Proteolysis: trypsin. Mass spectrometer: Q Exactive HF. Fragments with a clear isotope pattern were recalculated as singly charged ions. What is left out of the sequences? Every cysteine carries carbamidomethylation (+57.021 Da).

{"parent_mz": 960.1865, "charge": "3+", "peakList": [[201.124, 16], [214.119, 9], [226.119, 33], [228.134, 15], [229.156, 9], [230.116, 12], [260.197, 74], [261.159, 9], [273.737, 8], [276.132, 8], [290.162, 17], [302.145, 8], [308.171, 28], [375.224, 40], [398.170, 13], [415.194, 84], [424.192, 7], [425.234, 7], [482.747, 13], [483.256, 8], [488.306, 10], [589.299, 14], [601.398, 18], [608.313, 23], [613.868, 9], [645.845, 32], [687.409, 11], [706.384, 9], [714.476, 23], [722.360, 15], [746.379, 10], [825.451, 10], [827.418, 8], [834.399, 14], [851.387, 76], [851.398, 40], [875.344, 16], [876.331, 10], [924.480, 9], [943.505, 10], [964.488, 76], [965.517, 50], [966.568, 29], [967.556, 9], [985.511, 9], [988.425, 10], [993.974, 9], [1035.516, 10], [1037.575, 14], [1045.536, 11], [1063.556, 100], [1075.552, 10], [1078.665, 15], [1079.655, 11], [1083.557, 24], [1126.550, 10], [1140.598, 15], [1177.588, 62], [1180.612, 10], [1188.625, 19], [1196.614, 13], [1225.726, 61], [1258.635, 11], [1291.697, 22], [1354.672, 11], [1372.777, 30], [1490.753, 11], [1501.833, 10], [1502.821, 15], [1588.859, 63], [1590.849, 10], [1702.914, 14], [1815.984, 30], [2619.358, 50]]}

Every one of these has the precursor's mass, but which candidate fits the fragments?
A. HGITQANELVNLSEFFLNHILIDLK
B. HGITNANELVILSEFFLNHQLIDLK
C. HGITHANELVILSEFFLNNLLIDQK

Answer: A
Count of matched b and y ions: 23 for A, 8 for B and 3 for C.

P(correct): 99%
Peak identities:
201.124 int(LS)
214.119 int(VN)
228.134 int(NL)
260.197 y(2)
261.159 int(FL)
290.162 b(3)-H2O
308.171 b(3)
375.224 y(3)
415.194 int(TQAN)
482.747 b(9)²⁺
488.306 y(4)
589.299 b(11)²⁺
601.398 y(5)
608.313 b(6)
645.845 b(12)²⁺
714.476 y(6)
722.360 b(7)
827.418 b(15)²⁺
851.398 b(8)
964.488 b(9)
1045.536 b(10)-H2O
1063.556 b(10)
1078.665 y(9)
1177.588 b(11)
1225.726 y(10)
1372.777 y(11)
1501.833 y(12)
1588.859 y(13)
1815.984 y(15)
2619.358 b(23)